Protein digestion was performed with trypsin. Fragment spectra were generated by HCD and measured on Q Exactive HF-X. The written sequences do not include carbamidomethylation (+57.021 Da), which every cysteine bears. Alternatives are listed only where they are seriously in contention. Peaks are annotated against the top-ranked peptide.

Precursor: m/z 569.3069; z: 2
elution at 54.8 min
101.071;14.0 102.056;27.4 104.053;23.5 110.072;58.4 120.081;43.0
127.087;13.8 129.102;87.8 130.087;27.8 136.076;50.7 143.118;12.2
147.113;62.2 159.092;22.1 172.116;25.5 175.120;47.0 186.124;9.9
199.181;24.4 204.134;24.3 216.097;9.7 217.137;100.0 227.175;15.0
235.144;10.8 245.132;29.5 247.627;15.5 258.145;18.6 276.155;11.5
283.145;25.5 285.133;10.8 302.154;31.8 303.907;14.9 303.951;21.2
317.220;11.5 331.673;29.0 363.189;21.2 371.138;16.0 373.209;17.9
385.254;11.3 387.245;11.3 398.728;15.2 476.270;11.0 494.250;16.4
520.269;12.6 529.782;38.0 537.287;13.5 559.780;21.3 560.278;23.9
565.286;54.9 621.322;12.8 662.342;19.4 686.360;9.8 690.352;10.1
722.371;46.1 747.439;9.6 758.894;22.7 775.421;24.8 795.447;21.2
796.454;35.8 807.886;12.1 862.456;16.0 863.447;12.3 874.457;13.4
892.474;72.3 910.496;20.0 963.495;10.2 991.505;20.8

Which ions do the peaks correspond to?
y1-18	129.102
y1	147.113
imm Y	136.076
b5^2	331.673
y1-17	130.087
imm E	102.056
b6	775.421
imm W	159.092
y3	363.189
b8	991.505
b5	662.342
y2-18	258.145
b7	862.456
y2	276.155
b4	476.270
y8-18	963.495

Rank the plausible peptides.
#1 RVGYWLSEK: high, 98%